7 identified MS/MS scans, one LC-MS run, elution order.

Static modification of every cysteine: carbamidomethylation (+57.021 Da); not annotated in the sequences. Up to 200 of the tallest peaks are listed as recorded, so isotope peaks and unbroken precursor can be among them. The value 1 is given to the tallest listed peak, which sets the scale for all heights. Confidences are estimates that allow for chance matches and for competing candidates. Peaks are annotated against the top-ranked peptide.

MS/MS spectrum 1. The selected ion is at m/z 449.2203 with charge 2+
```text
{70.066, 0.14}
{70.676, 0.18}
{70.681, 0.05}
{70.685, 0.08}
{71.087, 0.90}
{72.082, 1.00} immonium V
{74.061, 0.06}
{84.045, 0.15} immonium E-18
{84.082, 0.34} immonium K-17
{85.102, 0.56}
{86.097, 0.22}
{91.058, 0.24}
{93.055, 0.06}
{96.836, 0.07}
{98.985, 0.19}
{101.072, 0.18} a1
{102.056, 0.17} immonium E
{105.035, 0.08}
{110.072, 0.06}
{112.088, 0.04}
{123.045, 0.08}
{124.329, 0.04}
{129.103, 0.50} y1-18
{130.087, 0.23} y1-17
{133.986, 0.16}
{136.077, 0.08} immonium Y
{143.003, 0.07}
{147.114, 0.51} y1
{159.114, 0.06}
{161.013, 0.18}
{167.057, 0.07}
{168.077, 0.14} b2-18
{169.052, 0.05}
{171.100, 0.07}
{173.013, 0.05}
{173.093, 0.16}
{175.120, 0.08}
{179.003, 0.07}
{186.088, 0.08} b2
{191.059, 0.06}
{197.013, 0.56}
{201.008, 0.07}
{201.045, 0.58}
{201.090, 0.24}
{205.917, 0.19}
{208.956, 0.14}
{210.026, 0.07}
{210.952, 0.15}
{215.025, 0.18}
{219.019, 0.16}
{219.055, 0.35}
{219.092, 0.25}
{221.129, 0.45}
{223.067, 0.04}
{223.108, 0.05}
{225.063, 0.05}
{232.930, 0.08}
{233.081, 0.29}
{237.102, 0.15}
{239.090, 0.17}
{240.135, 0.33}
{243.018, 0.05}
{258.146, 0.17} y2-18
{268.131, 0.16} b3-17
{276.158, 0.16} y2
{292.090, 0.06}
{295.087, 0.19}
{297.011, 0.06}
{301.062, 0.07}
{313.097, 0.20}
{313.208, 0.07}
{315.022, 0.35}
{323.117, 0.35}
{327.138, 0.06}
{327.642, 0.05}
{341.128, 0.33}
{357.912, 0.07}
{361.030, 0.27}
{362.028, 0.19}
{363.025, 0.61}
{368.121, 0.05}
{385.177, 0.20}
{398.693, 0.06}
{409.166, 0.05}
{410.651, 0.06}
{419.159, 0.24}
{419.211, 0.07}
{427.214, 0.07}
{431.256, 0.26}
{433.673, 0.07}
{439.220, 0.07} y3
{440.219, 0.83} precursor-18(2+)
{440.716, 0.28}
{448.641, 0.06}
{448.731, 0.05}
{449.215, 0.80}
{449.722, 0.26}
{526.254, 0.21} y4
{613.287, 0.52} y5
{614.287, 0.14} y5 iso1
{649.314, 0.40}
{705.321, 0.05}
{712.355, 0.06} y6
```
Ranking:
- QGVSSYEK, probability 99%
Modifications: none
Chemical formula: C38H60N10O15
Explained intensity: 28%
Measured neutral mass: 896.426 Da

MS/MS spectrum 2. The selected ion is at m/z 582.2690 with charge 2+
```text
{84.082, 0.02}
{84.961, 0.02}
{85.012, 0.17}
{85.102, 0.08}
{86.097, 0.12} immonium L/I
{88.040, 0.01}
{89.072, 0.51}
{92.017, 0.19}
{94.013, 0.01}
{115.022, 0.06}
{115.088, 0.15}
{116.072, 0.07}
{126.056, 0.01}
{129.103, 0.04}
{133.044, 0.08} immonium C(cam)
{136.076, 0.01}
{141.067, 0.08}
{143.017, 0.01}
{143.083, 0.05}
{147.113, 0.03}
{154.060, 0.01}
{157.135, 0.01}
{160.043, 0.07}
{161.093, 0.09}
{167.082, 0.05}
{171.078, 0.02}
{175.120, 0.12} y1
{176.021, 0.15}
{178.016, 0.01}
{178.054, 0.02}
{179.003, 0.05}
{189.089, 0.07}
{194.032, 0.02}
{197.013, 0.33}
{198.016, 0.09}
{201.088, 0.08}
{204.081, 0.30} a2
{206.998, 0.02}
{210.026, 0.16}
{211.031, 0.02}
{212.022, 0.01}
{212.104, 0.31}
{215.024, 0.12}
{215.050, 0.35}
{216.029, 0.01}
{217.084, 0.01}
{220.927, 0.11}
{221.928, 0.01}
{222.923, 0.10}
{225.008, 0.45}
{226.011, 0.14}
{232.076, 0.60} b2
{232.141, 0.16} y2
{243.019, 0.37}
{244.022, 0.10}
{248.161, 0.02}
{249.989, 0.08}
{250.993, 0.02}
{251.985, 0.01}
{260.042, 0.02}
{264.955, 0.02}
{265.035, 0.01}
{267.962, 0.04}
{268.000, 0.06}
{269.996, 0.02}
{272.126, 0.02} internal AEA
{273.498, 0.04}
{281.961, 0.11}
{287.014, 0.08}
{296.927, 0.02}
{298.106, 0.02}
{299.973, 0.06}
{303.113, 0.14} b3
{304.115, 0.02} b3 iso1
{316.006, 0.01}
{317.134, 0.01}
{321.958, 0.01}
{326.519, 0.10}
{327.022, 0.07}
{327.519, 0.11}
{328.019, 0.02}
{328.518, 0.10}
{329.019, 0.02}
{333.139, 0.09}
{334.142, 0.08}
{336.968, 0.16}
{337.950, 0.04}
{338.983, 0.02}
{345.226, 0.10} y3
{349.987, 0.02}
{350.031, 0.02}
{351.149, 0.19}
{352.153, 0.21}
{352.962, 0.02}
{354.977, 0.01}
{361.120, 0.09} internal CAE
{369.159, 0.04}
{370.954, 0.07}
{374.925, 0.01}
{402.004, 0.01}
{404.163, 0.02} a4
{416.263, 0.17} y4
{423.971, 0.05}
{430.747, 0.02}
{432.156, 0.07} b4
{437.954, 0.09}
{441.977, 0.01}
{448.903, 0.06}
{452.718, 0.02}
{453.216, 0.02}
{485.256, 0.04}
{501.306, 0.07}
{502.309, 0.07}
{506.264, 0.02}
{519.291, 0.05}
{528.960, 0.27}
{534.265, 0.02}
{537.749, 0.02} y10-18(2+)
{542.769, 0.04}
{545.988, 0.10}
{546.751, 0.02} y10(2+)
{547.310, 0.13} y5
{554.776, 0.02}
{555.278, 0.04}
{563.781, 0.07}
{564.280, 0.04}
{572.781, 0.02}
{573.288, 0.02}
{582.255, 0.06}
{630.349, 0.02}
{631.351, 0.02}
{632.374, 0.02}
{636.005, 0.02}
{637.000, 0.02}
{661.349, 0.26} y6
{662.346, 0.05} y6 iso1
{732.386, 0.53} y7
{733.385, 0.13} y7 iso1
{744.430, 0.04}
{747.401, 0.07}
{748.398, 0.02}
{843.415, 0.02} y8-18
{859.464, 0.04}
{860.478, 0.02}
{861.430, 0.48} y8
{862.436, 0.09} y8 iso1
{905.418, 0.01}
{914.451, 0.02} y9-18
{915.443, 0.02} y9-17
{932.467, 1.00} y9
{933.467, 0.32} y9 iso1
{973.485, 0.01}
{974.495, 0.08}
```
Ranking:
- ACAEANMALGR, probability 99%
Modifications: only the fixed ones
Chemical formula: C45H78N16O16S2
Explained intensity: 37%
Measured neutral mass: 1162.523 Da

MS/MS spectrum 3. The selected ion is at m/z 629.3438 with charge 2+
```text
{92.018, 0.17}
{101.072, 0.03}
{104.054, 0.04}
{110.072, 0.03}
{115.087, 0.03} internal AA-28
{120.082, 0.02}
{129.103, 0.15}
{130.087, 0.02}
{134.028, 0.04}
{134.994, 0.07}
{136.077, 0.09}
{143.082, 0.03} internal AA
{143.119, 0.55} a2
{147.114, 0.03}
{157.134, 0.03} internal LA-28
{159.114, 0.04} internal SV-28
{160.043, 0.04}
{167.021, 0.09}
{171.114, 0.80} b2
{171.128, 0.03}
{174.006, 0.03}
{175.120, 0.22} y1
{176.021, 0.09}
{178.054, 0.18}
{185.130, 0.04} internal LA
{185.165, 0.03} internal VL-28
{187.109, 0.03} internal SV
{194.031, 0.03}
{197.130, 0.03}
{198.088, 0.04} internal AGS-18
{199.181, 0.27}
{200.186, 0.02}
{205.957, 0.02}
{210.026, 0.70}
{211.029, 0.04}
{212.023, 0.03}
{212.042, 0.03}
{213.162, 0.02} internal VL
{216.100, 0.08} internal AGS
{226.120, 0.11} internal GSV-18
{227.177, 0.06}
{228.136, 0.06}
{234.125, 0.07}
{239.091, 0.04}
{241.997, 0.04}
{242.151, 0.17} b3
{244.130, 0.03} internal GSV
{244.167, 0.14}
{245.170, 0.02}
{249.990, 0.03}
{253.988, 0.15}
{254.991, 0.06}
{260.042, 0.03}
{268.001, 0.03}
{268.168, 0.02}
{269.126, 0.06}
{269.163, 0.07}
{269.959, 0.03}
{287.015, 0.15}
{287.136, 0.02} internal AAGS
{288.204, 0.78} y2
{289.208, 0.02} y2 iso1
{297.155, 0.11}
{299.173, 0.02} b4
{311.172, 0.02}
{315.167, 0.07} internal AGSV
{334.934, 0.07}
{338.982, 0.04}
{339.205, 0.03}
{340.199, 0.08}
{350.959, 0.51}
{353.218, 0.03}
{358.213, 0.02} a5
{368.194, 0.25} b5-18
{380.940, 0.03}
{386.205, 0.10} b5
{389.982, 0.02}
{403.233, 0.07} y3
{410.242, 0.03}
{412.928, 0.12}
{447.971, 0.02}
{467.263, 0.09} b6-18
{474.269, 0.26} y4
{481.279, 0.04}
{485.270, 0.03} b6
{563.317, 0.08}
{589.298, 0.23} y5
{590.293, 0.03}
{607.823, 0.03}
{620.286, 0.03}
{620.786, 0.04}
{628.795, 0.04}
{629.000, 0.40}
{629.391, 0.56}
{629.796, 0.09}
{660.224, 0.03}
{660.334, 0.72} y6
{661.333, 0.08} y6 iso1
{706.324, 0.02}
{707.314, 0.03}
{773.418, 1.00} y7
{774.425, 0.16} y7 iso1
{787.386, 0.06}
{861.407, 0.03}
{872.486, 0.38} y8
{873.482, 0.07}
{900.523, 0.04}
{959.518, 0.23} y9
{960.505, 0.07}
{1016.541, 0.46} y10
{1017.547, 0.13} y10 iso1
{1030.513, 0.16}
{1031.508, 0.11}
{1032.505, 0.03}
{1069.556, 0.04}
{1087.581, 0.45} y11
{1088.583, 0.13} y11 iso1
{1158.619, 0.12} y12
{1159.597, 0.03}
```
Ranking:
- VAAGSVLADADIR, probability 99%
Modifications: none
Chemical formula: C53H92N16O19
Explained intensity: 55%
Measured neutral mass: 1256.673 Da

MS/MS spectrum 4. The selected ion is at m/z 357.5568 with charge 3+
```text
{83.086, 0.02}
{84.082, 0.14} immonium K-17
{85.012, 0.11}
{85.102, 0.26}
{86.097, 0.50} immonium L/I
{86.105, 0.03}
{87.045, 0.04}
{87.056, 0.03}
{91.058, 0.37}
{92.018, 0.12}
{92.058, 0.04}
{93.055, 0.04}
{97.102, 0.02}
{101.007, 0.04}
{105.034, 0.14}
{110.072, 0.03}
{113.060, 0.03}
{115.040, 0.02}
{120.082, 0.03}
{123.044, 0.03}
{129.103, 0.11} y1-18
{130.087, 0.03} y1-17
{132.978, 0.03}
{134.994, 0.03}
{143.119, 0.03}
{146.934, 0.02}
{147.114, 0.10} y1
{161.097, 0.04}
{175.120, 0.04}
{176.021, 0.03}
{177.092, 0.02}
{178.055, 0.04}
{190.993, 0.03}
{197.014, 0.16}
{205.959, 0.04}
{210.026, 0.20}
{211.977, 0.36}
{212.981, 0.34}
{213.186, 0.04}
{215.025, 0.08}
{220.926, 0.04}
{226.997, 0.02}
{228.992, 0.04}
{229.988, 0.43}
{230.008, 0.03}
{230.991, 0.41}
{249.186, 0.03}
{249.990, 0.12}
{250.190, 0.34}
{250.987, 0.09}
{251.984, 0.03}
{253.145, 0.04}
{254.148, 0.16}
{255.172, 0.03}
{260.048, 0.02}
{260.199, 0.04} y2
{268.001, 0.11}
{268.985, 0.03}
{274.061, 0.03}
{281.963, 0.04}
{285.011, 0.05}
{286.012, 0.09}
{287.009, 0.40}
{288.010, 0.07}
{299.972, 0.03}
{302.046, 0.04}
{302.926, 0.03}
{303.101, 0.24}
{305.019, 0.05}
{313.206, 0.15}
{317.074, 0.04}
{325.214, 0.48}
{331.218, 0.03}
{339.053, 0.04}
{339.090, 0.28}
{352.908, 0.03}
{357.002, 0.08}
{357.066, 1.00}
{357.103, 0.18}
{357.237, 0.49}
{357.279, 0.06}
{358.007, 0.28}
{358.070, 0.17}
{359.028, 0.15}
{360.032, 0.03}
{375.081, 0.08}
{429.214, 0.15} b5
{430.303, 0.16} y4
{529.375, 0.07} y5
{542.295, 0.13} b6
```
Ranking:
- KGGGEIVGLLK, probability 98%
Modifications: none
Chemical formula: C48H87N13O14
Explained intensity: 13%
Measured neutral mass: 1069.649 Da

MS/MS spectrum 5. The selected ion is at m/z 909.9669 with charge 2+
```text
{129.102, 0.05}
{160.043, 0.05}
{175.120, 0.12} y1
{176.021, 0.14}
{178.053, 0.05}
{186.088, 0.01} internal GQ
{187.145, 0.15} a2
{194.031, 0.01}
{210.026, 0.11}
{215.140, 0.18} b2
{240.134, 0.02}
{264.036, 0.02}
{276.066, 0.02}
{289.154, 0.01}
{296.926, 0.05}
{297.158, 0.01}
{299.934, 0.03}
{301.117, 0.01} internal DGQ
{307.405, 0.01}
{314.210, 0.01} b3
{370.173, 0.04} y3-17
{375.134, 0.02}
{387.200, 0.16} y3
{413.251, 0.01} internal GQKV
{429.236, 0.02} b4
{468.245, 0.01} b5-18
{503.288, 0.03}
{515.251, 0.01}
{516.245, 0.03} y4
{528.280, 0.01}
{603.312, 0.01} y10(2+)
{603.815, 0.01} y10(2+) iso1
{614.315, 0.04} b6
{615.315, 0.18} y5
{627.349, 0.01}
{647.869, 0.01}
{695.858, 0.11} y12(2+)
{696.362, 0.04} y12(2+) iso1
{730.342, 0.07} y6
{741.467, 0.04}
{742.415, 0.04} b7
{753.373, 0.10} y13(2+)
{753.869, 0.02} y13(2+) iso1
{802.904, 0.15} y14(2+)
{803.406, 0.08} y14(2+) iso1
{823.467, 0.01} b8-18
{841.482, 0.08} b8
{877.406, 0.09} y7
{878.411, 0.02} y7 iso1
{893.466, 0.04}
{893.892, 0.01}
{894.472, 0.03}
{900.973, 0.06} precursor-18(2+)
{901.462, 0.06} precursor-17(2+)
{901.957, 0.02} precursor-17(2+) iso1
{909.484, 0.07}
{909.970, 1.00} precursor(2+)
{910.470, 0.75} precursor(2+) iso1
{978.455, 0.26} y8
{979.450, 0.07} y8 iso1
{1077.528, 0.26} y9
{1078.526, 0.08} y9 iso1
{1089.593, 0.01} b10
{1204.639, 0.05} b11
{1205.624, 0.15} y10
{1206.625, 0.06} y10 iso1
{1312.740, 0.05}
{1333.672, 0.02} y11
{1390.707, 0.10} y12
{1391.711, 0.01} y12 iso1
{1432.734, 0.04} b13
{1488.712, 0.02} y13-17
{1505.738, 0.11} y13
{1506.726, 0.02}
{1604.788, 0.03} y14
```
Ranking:
- TLVDGQKVTFDVEPDR, probability 99%
Modifications: none
Chemical formula: C79H127N21O28
Explained intensity: 85%
Measured neutral mass: 1817.919 Da

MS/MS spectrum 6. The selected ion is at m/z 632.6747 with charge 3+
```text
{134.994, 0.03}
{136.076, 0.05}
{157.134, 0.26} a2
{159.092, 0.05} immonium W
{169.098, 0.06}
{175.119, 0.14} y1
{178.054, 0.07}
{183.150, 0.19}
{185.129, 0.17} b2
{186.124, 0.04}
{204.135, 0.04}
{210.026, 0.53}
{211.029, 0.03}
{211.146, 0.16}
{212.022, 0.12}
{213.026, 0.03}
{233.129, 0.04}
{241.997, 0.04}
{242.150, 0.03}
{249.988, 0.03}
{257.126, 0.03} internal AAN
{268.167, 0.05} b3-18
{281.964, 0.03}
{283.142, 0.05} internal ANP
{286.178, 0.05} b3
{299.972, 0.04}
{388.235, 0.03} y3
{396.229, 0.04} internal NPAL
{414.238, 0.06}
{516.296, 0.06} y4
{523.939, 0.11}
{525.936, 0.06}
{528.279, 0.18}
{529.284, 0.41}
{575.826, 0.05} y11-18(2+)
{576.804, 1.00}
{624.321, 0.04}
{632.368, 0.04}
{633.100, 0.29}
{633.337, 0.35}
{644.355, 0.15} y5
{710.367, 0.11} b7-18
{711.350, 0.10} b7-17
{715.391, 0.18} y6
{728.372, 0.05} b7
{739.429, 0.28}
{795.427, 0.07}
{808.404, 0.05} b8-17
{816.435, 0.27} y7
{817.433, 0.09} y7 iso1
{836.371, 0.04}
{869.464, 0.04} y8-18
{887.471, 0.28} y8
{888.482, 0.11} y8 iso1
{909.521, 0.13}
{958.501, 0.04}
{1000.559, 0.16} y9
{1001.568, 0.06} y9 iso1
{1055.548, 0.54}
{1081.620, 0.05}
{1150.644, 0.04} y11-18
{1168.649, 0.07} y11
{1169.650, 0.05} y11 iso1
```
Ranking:
- ALTWAANPALATAQQNVR, probability 99%
Modifications: none
Chemical formula: C83H134N26O25
Explained intensity: 35%
Measured neutral mass: 1895.002 Da

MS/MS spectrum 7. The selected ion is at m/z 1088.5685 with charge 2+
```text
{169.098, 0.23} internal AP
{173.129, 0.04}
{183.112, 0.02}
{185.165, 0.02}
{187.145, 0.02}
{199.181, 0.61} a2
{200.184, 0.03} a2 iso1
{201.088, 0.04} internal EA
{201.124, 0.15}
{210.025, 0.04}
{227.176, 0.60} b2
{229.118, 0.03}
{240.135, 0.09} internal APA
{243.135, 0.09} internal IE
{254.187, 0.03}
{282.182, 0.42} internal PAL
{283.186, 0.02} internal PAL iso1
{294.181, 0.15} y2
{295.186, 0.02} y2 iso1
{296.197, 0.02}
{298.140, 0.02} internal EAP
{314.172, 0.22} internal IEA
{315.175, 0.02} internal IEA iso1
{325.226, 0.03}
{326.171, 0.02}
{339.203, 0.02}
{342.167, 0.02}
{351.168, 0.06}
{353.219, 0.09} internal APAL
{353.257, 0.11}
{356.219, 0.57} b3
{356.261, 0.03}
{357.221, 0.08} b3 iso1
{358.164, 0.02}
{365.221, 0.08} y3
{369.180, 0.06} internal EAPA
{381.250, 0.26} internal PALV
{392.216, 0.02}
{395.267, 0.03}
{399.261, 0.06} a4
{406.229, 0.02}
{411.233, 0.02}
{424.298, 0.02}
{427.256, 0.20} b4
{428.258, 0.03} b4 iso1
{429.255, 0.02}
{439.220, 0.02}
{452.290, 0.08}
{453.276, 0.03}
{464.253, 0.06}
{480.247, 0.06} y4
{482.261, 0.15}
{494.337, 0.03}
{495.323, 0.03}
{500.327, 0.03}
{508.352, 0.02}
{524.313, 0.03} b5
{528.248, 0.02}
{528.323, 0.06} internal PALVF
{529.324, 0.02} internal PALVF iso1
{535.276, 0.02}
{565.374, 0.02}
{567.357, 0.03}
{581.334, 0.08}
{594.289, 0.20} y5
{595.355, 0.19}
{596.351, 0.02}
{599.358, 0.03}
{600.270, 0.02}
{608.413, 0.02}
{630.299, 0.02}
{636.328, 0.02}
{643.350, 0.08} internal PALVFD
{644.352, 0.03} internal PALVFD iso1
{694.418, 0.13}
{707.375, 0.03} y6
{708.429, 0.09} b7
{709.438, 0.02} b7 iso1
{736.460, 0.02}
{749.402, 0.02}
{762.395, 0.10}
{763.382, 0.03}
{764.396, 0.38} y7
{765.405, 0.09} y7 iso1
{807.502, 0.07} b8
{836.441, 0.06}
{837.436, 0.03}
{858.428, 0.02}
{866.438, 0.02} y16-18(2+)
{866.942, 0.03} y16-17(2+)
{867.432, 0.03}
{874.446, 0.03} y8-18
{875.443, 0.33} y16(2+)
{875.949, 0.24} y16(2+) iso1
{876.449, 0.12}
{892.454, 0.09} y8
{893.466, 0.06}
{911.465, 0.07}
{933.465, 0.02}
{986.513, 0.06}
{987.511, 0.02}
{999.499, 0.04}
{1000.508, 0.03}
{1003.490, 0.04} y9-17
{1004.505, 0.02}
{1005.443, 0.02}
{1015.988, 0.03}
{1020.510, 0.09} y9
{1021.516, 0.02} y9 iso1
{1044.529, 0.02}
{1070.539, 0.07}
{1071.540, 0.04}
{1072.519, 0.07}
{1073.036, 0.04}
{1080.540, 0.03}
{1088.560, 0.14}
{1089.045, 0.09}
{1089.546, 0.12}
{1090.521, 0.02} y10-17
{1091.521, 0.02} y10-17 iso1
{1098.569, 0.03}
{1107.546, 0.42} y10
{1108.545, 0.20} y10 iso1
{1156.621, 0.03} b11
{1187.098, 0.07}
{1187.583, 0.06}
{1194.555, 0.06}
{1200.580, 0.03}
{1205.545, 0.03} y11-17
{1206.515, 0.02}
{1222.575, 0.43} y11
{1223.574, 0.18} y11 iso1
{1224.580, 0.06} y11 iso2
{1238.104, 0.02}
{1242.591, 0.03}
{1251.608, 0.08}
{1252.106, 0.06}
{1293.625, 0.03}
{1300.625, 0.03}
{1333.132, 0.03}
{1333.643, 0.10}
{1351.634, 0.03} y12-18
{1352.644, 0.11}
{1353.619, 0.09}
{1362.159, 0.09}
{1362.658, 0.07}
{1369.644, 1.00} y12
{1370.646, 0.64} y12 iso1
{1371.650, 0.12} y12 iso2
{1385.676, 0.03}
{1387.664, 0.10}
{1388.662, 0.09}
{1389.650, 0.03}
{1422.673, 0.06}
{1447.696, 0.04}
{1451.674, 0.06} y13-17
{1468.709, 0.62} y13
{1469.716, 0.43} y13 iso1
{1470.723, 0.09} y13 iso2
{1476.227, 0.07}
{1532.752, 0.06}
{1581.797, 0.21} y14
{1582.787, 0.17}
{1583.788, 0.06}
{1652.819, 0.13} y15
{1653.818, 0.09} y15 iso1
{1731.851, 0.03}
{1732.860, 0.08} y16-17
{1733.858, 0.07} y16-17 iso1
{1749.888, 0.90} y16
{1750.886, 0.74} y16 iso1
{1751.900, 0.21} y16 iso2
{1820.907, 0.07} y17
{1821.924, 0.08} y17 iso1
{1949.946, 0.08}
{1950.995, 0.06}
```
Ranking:
- IIEAPALVFDSQQGLNDAFK, probability 99%
Modifications: none
Chemical formula: C99H154N24O31
Explained intensity: 72%
Measured neutral mass: 2175.122 Da
Likely co-fragmented peptide: DIENQYETQITQIEHEVSSSGQEVQSSAK [z=3] - 229.12: b2, 358.16: b3, 392.22: y4, 876.45: y8, 933.47: y9, 1194.56: y12, 1293.63: y13, 1422.67: y14

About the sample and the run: Protein cleavage by trypsin. What were the spectra measured on? Q Exactive.